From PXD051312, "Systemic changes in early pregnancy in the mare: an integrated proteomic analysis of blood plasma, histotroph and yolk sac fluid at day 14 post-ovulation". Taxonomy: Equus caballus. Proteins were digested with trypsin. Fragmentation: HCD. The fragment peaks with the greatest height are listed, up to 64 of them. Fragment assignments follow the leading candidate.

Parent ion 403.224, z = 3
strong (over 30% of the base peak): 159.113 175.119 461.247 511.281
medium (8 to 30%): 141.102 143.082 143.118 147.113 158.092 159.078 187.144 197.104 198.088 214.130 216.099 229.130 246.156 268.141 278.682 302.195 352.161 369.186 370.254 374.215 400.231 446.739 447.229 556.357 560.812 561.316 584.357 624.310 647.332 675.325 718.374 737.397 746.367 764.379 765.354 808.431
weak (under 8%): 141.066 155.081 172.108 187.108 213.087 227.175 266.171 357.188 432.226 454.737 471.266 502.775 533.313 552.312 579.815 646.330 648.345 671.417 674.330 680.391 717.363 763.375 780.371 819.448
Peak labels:
175.119 → y1 +R
246.156 → y2 +A
374.215 → y3 +Q
461.247 → y4 +S
624.310 → y5 +Y
737.397 → y6 +L
808.431 → y7 +A
511.281 → y9^2 +GR
560.812 → y10^2 +V
187.108 → b2 +SV
400.231 → b4 +GR
471.266 → b5 +A
584.357 → b6 +L
158.092 → y1-17
229.130 → y2-17
357.188 → y3-17
159.113 → a2
556.357 → a6
198.088 → internal-SQ-18
214.130 → internal-GR
216.099 → internal-SQ
561.316 → y10^2 iso1
Ranked matches:
1. SVGRALYSQAR, probability 0.99
Intensity explained: 55%
Bonds covered: 9 of 10
From protein: Inter-alpha-trypsin inhibitor heavy chain 2 (ITIH2, F7DAF6)